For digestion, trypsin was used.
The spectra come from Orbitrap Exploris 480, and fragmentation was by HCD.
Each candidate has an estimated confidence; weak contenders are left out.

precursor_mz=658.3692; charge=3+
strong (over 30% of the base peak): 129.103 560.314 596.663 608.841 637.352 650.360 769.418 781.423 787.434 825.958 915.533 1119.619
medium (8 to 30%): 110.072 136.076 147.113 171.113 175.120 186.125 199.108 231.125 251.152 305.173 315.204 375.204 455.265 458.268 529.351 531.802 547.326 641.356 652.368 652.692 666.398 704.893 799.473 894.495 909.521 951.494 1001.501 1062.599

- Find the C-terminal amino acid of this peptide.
  Arginine [R].

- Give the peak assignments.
  596.663 is y15^3+, 781.423 is y6, 825.958 is y14^2+, 769.418 is y13^2+, 175.120 is y1, 894.495 is y15^2+, 666.398 is y5, 110.072 is imm H, 909.521 is y7, 186.125 is b2, 547.326 is y9^2+, 136.076 is imm Y, 455.265 is y7^2+, 652.368 is prec-18^3+, 704.893 is y12^2+, 305.173 is b3-18, 652.692 is prec-17^3+, 951.494 is b9

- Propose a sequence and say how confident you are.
  1. GKHIEVTDALKDYVTKR, probability 0.99
Further peaks fit a co-eluting peptide: TPGFKEELAGLR, charge 2, m/z 659.37; its peaks: 199.108 is b2, 529.351 is y5, 787.434 is y7, 915.533 is y8, 1062.599 is y9, 1119.619 is y10